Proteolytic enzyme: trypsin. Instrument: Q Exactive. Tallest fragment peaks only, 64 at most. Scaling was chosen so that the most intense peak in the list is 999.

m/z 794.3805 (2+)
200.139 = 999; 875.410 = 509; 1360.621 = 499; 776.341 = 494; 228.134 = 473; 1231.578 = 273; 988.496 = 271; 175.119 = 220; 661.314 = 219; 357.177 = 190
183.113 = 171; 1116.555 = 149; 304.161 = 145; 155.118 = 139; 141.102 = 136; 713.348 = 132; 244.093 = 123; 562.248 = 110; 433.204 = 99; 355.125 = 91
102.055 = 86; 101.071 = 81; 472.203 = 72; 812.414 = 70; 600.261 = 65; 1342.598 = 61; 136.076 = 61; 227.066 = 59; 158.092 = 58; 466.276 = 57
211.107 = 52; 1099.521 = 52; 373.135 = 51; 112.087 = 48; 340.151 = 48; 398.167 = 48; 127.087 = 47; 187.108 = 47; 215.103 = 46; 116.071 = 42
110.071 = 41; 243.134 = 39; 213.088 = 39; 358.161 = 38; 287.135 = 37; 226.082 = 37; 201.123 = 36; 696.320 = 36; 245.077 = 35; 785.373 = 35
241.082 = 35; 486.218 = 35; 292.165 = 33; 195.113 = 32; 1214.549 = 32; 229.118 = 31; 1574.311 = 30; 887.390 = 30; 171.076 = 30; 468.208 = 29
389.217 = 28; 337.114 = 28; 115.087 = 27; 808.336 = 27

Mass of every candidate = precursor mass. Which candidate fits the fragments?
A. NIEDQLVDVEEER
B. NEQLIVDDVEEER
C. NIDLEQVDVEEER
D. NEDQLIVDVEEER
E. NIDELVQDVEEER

Candidate A. For the b and y ions, the match counts are 17 for A, 8 for B, 11 for C, 12 for D and 11 for E.

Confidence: 99%
Explained peaks:
101.071 Imm-Q
102.055 Imm-E
112.087 Imm-R-NH3
158.092 y1-NH3
175.119 y1
187.108 int. VD-CO
200.139 a2
201.123 int. VE-CO
211.107 b2-NH3
215.103 int. VD
227.066 int. ED-H2O
228.134 b2
229.118 int. VE
243.134 int. IE
244.093 int. DQ
245.077 int. ED
287.135 y2-NH3
304.161 y2
340.151 b3-NH3
355.125 int. EDQ-H2O
357.177 b3
358.161 int. IED
373.135 int. EDQ
433.204 y3
472.203 b4
486.218 int. IEDQ
562.248 y4
600.261 b5
661.314 y5
696.320 b6-NH3
713.348 b6
776.341 y6
785.373 p-H2O++
812.414 b7
875.410 y7
988.496 y8
1099.521 y9-NH3
1116.555 y9
1214.549 y10-NH3
1231.578 y10
1360.621 y11